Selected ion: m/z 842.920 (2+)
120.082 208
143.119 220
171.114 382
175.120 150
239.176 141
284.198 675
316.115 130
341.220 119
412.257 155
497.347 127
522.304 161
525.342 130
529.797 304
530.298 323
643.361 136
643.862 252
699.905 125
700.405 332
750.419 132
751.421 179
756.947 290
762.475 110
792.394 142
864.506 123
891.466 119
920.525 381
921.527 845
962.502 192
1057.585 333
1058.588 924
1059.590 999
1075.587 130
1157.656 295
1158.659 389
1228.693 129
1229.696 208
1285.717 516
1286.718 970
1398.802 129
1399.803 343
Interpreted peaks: F immonium (120.082) | b3 (316.115) | y7 (792.394) | y8 (891.466) | y9 (962.502) | y10-H2O (1057.585) | y10 (1075.587)
Sequences that fit:
  EDAFFLAVTELAC(cam)AK - probable, 90%
Chemical formula: C76H117N17O24S
Theoretical neutral mass: 1683.8178 Da
Share of listed intensity explained: 10%
Bonds covered: 5 of 14

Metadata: Sample species: Arabidopsis thaliana. Experimental condition: strain: Col-0; genotype: wild type; material: seedlings (cotyledons); treatment: lincomycin; time: 6 days after sowing; extract: soluble protein fraction. Enzyme used for proteolysis: trypsin. MS/MS acquired on Q Exactive.